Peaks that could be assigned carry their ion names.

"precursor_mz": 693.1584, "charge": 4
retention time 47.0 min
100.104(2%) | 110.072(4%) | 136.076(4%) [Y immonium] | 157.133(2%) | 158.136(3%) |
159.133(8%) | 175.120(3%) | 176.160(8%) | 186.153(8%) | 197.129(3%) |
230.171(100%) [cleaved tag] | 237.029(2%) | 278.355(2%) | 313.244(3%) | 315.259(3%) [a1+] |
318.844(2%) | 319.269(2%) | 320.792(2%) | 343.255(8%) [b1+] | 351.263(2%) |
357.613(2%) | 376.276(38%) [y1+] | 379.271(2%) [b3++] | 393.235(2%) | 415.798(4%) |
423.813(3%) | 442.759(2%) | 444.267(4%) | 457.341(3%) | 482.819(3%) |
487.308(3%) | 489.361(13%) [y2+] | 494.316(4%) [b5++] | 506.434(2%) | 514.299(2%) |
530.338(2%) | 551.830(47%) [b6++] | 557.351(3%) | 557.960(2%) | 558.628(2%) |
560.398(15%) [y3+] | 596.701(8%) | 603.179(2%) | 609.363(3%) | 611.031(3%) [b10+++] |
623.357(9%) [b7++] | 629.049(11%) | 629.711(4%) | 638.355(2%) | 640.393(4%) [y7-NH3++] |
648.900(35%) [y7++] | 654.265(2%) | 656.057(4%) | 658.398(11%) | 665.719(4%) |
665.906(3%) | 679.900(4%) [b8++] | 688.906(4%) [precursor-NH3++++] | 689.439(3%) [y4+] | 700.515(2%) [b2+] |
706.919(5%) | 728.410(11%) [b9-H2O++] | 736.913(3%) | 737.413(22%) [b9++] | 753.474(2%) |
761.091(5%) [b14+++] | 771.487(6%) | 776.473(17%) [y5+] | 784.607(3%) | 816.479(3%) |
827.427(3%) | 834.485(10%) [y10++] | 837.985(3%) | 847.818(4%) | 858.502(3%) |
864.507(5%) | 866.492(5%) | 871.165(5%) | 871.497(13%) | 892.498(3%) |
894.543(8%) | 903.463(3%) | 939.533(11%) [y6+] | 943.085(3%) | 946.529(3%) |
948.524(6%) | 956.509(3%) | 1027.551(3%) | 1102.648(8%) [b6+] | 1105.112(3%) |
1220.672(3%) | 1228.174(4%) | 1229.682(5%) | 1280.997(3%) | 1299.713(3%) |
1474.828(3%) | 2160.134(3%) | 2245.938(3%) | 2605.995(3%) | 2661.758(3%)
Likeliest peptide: [TMT6plex]-LK[TMT6plex]GTEDE[Methyl]LDK[TMT6plex]YSEALK[TMT6plex] (90%)
Chemical formula: C113[13C]16H213N23[15N]4O38
Explained intensity: 58%
Bond coverage: 14 of 15
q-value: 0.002
Measured neutral mass: 2768.604 Da

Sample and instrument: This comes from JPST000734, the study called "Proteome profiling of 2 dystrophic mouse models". The sample was prepared from Mus musculus. Proteolysis was carried out with trypsin. Spectra were acquired by HCD fragmentation; the instrument was Q Exactive.